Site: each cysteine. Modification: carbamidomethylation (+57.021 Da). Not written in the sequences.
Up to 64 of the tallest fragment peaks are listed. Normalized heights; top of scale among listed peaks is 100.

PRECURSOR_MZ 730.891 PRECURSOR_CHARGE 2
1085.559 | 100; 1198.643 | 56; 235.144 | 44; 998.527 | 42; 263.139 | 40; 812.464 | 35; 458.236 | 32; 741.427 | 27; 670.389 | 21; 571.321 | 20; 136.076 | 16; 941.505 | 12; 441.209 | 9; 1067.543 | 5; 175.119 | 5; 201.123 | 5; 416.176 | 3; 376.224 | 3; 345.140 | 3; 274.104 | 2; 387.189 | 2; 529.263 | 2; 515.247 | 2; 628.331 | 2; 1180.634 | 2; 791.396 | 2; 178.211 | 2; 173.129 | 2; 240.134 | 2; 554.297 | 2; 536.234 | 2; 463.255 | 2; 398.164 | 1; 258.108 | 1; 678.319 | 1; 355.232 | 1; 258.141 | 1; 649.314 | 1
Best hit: YVISGEAAVLPGER
Match probability: 99%
Other contenders: none
Formula: C65H105N17O21
Theoretical neutral mass: 1459.7671 Da
Matched intensity: 96%
Backbone bonds with an ion: 10 of 13
Protein match: DNA topoisomerase 2 (LOC113498195, A0A7E5W079)
Protein's organism: Trichoplusia ni
Observed mass: 1459.767 Da
Order not shown by the fragments: Y1-V2, P11-E13
Peaks accounted for: 175.119 [y1] | 458.236 [y4] | 571.321 [y5] | 670.389 [y6] | 741.427 [y7] | 812.464 [y8] | 941.505 [y9] | 998.527 [y10] | 1085.559 [y11] | 1198.643 [y12] | 263.139 [b2] | 376.224 [b3] | 463.255 [b4] | 649.314 [b6] | 791.396 [b8] | 441.209 [y4-NH3] | 554.297 [y5-NH3] | 1067.543 [y11-H2O] | 1180.634 [y12-H2O] | 235.144 [a2] | 173.129 [internal IS-CO] | 201.123 [internal IS] | 258.108 [internal GEA] | 274.104 [internal SGE] | 345.140 [internal SGEA] | 355.232 [internal AAVL] | 387.189 [internal ISGE] | 136.076 [Y immonium]

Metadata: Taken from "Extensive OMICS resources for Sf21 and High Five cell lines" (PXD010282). Species in the dataset: Spodoptera frugiperda and Trichoplusia ni. Sample conditions: strain: High Five; material: cells; extract: tryptic peptides, high pH reversed-phase prefractionated; method: MaxQuant Andromeda peak list, HCD FTMS. The protein sample was treated with trypsin for digestion. The peak lists were processed by MaxQuant, which moves fragments of known charge to their 1+ m/z.